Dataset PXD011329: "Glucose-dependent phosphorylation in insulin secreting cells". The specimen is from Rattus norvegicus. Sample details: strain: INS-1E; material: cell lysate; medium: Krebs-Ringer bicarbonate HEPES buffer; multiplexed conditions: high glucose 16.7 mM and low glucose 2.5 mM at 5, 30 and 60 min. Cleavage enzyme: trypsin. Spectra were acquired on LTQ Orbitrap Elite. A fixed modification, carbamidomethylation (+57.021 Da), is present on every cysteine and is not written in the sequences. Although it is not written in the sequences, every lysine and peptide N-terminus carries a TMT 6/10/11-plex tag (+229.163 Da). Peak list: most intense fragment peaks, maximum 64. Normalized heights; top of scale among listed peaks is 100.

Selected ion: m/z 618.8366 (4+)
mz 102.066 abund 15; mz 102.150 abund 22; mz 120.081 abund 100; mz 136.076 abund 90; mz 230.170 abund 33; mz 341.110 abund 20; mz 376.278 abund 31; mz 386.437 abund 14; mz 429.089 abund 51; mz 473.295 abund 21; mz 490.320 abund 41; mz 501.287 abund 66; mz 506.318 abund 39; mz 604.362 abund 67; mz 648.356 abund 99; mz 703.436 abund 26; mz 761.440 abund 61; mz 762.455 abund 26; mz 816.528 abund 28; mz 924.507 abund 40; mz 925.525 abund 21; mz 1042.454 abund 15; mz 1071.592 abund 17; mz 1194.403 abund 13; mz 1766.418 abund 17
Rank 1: DGVFLYFEDNAGVIVNNK
Confidence: very strong, 99%
Also possible: none
Modifications: only the fixed ones; Matched intensity: 74%; Cleavages seen: 10 of 17; Measured neutral mass: 2471.317 Da; Order not shown by the fragments: D1-V3, E8-V13
Ion assignments:
mz 102.066 abund 15 n/a; mz 102.150 abund 22 n/a; mz 120.081 abund 100 imm(F); mz 136.076 abund 90 imm(Y); mz 230.170 abund 33 intact tag; mz 341.110 abund 20 n/a; mz 376.278 abund 31 y(1); mz 386.437 abund 14 n/a; mz 429.089 abund 51 n/a; mz 473.295 abund 21 a(3); mz 490.320 abund 41 y(2); mz 501.287 abund 66 b(3); mz 506.318 abund 39 n/a; mz 604.362 abund 67 y(3); mz 648.356 abund 99 b(4); mz 703.436 abund 26 y(4); mz 761.440 abund 61 b(5); mz 762.455 abund 26 n/a; mz 816.528 abund 28 y(5); mz 924.507 abund 40 b(6); mz 925.525 abund 21 n/a; mz 1042.454 abund 15 n/a; mz 1071.592 abund 17 b(7); mz 1194.403 abund 13 n/a; mz 1766.418 abund 17 n/a